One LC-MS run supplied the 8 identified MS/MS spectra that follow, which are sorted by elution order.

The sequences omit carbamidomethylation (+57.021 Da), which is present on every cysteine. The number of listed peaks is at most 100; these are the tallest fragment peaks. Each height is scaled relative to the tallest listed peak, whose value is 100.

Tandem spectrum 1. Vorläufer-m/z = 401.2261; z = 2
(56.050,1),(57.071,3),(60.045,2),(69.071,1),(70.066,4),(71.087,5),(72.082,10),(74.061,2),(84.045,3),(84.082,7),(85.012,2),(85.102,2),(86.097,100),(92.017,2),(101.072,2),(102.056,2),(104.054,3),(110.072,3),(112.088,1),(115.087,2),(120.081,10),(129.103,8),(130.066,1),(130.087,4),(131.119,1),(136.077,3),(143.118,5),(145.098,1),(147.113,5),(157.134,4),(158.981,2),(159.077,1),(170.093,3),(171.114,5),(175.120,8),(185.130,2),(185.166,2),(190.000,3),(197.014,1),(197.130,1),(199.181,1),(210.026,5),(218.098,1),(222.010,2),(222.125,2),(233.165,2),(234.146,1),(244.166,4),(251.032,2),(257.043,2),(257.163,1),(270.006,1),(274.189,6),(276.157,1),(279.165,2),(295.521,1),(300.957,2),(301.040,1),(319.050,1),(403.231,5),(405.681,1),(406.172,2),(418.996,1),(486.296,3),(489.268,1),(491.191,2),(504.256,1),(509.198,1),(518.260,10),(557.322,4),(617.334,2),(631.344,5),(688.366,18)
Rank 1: LGIDEVR - 0.99
Modifications: none
Fragment annotation:
86.097 → immonium L/I
688.366 → y6+
72.082 → immonium V
518.260 → y4+
175.120 → y1+
274.189 → y2+
171.114 → b2+
631.344 → y5+
403.231 → y3+
143.118 → a2+
84.045 → immonium E-H2O
102.056 → immonium E
112.088 → immonium R-NH3
257.163 → y2-NH3+

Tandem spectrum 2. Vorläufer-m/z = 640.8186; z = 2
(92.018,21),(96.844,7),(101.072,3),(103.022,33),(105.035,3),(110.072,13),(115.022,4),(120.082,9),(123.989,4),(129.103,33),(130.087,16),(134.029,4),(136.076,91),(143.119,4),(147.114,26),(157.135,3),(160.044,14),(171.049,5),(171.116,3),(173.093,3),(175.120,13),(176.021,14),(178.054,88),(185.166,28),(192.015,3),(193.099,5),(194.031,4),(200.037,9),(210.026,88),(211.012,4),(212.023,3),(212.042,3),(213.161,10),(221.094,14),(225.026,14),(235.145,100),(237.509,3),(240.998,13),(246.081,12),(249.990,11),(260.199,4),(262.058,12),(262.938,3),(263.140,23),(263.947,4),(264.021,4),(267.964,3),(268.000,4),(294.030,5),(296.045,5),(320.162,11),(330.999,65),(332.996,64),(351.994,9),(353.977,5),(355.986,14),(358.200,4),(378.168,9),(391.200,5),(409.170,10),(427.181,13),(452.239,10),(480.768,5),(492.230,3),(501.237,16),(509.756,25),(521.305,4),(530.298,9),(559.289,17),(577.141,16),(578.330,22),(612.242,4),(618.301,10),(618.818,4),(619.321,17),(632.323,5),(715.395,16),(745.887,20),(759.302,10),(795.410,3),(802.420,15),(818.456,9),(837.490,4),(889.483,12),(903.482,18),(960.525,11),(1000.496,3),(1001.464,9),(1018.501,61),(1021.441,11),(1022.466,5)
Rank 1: YVDTSHGNFLK - 0.99
Modifications: none
Fragment annotation:
235.145 → a2+
136.076 → immonium Y
1018.501 → y9+
129.103 → y1-H2O+
147.114 → y1+
509.756 → y9++
263.140 → b2+
578.330 → y5+
903.482 → y8+
559.289 → y10++
715.395 → y6+
501.237 → y9-NH3++
130.087 → y1-NH3+
802.420 → y7+
110.072 → immonium H
1021.441 → b9+
452.239 → y8++
120.082 → immonium F
1001.464 → y9-NH3+
378.168 → b3+
521.305 → y4+
358.200 → y6++
260.199 → y2+
1000.496 → y9-H2O+

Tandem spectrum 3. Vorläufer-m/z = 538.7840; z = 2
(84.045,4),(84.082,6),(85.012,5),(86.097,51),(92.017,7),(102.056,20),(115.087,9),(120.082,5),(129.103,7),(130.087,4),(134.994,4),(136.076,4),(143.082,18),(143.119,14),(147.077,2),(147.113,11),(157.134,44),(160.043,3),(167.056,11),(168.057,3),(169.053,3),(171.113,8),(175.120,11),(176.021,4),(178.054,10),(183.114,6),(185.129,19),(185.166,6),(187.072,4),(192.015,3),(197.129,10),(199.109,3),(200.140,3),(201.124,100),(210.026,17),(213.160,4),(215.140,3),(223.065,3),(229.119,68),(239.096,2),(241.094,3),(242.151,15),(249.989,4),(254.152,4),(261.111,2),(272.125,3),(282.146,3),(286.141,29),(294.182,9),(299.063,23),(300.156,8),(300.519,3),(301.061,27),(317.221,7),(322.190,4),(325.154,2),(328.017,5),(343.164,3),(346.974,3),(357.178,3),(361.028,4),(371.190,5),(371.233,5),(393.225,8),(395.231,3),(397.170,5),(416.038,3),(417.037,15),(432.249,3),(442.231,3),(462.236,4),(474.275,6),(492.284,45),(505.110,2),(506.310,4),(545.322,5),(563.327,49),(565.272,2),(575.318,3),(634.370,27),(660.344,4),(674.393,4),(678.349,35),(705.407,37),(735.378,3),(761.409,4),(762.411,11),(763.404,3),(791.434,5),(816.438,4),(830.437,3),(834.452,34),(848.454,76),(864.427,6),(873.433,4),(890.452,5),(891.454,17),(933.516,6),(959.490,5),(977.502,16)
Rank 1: VEGIDAPTFK - 0.99
Modifications: none
Fragment annotation:
201.124 → a2+
848.454 → y8+
229.119 → b2+
86.097 → immonium L/I
563.327 → y5+
492.284 → y4+
678.349 → y6+
286.141 → b3+
102.056 → immonium E
977.502 → y9+
143.119 → int(GI-CO)
147.113 → y1+
294.182 → y2+
171.113 → int(GI)
300.156 → int(EGI)
129.103 → y1-H2O+
474.275 → y4-H2O+
84.082 → immonium K-NH3
120.082 → immonium F
959.490 → y9-H2O+
791.434 → y7+
84.045 → immonium E-H2O
187.072 → int(EG)
130.087 → y1-NH3+
660.344 → y6-H2O+
199.109 → int(PT)
830.437 → y8-H2O+
395.231 → y3+
282.146 → int(EGI-H2O)
357.178 → int(GIDA)
Probable second peptide in the scan: AAVEAAGLAFR/2 at m/z 538.30, with b2+ 143.082, y1+ 175.120, b3+ 242.151, y2+ 322.190, y3+ 393.225, b5+ 442.231, y4+ 506.310, y6+ 634.370, y7+ 705.407, y8+ 834.452, y9+ 933.516

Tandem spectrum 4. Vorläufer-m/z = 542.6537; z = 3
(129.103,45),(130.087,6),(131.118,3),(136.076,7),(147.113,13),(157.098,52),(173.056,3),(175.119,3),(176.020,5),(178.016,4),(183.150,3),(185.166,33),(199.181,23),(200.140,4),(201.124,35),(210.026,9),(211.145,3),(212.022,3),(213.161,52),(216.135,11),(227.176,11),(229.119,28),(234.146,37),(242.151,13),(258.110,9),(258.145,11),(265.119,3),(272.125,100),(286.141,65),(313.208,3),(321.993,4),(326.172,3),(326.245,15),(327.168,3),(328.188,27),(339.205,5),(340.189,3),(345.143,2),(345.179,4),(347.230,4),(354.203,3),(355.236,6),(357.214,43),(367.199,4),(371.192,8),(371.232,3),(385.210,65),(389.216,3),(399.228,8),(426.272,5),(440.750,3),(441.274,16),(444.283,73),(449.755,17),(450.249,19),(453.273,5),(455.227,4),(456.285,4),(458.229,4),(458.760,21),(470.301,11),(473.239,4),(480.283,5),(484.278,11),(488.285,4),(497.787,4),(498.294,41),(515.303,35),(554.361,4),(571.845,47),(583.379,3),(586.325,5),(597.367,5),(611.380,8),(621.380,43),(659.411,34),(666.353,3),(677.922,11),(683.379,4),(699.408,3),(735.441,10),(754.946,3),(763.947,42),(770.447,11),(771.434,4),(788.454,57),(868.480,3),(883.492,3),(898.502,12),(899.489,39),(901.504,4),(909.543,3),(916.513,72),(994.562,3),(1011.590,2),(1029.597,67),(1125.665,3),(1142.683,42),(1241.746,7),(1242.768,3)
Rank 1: VGDIVLIQESKPISK - 0.99
Modifications: none
Fragment annotation:
272.125 → b3+
444.283 → y4+
916.513 → y8+
1029.597 → y9+
385.210 → b4+
286.141 → int(GDI)
788.454 → y7+
157.098 → b2+
213.161 → int(IV)
571.845 → y10++
129.103 → a2+
357.214 → a4+
621.380 → y11++
1142.683 → y10+
763.947 → y14++
899.489 → y8-NH3+
234.146 → y2+
515.303 → y9++
201.124 → int(IS)
659.411 → y6+
185.166 → int(IV-CO)
229.119 → int(DI)
328.188 → int(DIV)
199.181 → int(LI-CO)
458.760 → y8++
450.249 → y8-NH3++
449.755 → y8-H2O++
441.274 → int(DIVL)
326.245 → int(IVL)
242.151 → int(IQ)
147.113 → y1+
898.502 → y8-H2O+
227.176 → int(LI)
484.278 → b5+
216.135 → y2-H2O+
677.922 → y12++
770.447 → y7-H2O+
735.441 → y13++
258.110 → int(QE)
371.192 → int(IQE)
1241.746 → y11+
355.236 → int(LIQ)
130.087 → y1-NH3+
426.272 → y4-H2O+
597.367 → b6+
771.434 → y7-NH3+
473.239 → int(QESK)
367.199 → b4-H2O+
458.229 → int(IQES)
347.230 → y3+
456.285 → a5+
345.179 → int(ESK)
183.150 → int(PI-CO)
173.056 → int(GD)
327.168 → int(ESK-H2O)
754.946 → y14-H2O++
211.145 → int(PI)
1125.665 → y10-NH3+
345.143 → int(QES)
1011.590 → y9-H2O+

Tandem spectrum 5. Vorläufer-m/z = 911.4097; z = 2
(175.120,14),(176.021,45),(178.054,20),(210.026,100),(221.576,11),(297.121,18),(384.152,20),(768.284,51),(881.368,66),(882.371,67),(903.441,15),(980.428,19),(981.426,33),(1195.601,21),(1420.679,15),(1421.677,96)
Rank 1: EGQSPETLVIACCDSR - 0.90
Modifications: only the fixed ones
Fragment annotation:
882.371 → y7+ 13C
881.368 → y7+
768.284 → y6+
384.152 → b4-H2O+
980.428 → y8+
297.121 → b3-H2O+
1420.679 → y12+
175.120 → y1+

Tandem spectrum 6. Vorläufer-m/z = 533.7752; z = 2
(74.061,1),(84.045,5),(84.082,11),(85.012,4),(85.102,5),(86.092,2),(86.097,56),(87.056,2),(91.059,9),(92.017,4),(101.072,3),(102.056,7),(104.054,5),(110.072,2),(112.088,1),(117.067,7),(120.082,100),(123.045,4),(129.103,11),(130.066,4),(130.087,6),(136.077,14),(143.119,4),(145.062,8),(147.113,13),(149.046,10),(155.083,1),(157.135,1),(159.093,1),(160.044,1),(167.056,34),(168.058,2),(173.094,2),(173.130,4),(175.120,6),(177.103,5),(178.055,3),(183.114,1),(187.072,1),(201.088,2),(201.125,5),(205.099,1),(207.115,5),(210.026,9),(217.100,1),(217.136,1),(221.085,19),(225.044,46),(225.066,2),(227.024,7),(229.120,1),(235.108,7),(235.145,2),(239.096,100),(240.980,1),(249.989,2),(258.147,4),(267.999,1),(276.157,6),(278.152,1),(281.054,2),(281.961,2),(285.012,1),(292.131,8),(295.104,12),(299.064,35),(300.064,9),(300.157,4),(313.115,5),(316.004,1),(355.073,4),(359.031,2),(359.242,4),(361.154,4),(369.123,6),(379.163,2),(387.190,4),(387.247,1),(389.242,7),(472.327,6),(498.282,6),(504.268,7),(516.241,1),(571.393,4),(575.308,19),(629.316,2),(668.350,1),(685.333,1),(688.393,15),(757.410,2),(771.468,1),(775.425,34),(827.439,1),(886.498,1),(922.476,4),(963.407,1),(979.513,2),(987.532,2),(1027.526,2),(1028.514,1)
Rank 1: SGFSLADLEK - 0.99
Modifications: none
Fragment annotation:
120.082 → immonium F
86.097 → immonium L/I
775.425 → y7+
575.308 → y5+
688.393 → y6+
147.113 → y1+
84.082 → immonium K-NH3
129.103 → y1-H2O+
292.131 → b3+
145.062 → b2+
389.242 → y3+
102.056 → immonium E
504.268 → y4+
117.067 → a2+
130.087 → y1-NH3+
276.157 → y2+
84.045 → immonium E-H2O
361.154 → b4-H2O+
258.147 → y2-H2O+
300.157 → int(LAD)
387.190 → int(SLAD)
379.163 → b4+
979.513 → y9+
757.410 → y7-H2O+
Probable second peptide in the scan: RVNQLTDAEVLAIR/3 at m/z 533.31, with y1+ 175.120, y3+ 359.242, y4+ 472.327, b4+ 498.282, y5+ 571.393, b7+ 827.439, b9+ 1027.526

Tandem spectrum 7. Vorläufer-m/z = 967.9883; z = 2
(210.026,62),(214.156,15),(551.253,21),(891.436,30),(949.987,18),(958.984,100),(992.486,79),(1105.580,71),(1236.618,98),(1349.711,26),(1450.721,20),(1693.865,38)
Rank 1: QLGGETIMLTGTEMQLGR - 0.90
Modifications: none
Fragment annotation:
958.984 → prec-H2O++
1236.618 → y11+
992.486 → y9+
1105.580 → y10+
1693.865 → y16+
891.436 → y8+
1349.711 → y12+
1450.721 → y13+
214.156 → a2+

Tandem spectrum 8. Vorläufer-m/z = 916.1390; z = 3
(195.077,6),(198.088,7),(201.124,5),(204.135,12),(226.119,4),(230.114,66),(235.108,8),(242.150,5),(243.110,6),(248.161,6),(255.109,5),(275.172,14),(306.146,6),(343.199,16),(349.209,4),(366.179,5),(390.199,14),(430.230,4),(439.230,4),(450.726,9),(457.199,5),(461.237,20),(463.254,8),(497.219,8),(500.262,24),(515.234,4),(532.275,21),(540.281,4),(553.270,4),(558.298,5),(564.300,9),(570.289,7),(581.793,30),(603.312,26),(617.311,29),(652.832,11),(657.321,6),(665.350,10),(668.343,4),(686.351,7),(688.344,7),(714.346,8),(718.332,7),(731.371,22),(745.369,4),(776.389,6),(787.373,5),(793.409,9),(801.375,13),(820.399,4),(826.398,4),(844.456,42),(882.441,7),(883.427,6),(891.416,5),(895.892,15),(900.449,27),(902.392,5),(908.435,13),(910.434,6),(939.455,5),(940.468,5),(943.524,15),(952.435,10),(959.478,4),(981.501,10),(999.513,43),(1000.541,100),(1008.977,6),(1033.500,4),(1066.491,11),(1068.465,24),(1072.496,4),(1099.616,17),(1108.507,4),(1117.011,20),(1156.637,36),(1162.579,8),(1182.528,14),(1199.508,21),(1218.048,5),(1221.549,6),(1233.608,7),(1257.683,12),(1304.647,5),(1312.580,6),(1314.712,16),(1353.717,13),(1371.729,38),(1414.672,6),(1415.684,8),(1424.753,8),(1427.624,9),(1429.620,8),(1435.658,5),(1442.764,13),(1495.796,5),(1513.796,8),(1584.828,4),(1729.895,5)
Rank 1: TQISQGADVVYAAAGGTGVGVLQAAADAGK - 0.99
Modifications: none
Fragment annotation:
1000.541 → y11+
230.114 → b2+
999.513 → b10+
844.456 → y9+
1371.729 → y16+
1156.637 → y13+
900.449 → b9+
603.312 → y7+
731.371 → y8+
532.275 → y6+
461.237 → y5+
1099.616 → y12+
343.199 → b3+
1314.712 → y15+
943.524 → y10+
275.172 → y3+
390.199 → y4+
1442.764 → y17+
801.375 → b8+
1353.717 → y16-H2O+
1257.683 → y14+
204.135 → y2+
981.501 → b10-H2O+
714.346 → y8-NH3+
1162.579 → b11+
1513.796 → y18+
1415.684 → b15-NH3+
235.108 → int(YA)
1424.753 → y17-H2O+
1233.608 → b12+
686.351 → b7+
882.441 → b9-H2O+
306.146 → int(YAA)
883.427 → b9-NH3+
1495.796 → y18-H2O+
201.124 → int(IS)
1304.647 → b13+
242.150 → int(QI)
1729.895 → y20-H2O+
430.230 → b4+
540.281 → b5-H2O+
668.343 → b7-H2O+
1584.828 → y19+

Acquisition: Peptides were generated by digestion with trypsin. Measurements were performed with Q Exactive as the instrument.